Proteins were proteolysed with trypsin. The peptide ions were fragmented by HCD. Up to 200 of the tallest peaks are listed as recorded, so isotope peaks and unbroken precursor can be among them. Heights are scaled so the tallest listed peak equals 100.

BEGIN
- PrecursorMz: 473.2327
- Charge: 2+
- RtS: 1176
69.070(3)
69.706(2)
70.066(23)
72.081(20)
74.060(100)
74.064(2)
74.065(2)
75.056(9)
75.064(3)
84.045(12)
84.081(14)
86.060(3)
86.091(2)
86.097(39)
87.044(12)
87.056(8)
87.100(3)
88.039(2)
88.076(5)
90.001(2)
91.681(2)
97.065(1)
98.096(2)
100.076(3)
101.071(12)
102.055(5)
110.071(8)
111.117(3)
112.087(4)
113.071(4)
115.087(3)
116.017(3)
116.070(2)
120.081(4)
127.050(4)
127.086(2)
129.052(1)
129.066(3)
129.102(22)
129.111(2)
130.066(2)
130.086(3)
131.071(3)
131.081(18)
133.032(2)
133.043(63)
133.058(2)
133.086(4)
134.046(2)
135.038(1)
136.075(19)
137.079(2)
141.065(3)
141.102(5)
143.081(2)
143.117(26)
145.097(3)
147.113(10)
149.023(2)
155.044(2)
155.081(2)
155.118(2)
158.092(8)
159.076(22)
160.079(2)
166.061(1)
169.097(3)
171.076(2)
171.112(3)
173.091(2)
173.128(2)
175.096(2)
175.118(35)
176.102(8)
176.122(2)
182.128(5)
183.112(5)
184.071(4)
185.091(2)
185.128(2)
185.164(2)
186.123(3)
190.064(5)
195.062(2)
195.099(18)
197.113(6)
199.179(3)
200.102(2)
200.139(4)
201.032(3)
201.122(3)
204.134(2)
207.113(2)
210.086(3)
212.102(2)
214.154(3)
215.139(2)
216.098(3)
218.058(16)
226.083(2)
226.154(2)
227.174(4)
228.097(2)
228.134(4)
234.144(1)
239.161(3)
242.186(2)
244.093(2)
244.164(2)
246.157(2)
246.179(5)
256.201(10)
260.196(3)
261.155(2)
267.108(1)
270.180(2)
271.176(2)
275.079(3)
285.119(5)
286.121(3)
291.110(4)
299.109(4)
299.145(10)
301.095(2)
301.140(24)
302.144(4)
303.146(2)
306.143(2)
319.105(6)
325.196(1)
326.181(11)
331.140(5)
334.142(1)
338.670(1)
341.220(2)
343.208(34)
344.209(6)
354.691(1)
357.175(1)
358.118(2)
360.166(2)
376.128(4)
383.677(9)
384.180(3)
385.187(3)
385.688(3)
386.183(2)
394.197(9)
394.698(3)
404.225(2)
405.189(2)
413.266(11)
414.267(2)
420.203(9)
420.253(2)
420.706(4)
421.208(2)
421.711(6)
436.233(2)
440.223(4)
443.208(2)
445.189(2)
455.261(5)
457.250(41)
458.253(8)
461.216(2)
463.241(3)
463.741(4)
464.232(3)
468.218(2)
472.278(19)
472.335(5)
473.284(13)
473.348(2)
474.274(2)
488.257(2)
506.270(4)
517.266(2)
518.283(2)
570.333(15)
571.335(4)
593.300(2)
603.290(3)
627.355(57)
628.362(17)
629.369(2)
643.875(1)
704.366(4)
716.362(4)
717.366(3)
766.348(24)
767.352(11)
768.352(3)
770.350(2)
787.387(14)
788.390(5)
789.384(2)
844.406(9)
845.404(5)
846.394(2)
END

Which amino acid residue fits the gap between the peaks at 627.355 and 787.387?
The difference is 160.032, which corresponds to cysteine (C) with carbamidomethylation, residue mass 160.031.

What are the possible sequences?
TGC[Carbamidomethyl]GINPAR
Probability: 99%

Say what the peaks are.
mz,ion
70.066,imm P
74.060,a1
86.097,imm L/I
87.056,imm N
87.100,imm L/I M+1
112.087,imm R-NH3
131.081,a2
133.043,imm C(cam)
134.046,imm C(cam) M+1
141.065,b2-H2O
141.102,internal PA-CO
143.117,internal GI-CO
158.092,y1-NH3
159.076,b2
160.079,b2 M+1
169.097,internal PA
171.112,internal GI
175.118,y1
176.122,y1 M+1
190.064,internal GC[Carbamidomethyl]-CO
200.139,internal IN-CO
212.102,internal NP
218.058,internal GC[Carbamidomethyl]
228.134,internal IN
246.157,y2
275.079,internal GC[Carbamidomethyl]G
291.110,a3
301.095,b3-H2O
319.105,b3
325.196,y3-H2O
326.181,y3-NH3
331.140,internal C[Carbamidomethyl]GI
343.208,y3
344.209,y3 M+1
358.118,b4-H2O
376.128,b4
394.197,y7^2
394.698,y7^2 M+1
440.223,y4-NH3
457.250,y4
458.253,y4 M+1
570.333,y5
571.335,y5 M+1
627.355,y6
628.362,y6 M+1
629.369,y6 M+2
787.387,y7
788.390,y7 M+1
844.406,y8
845.404,y8 M+1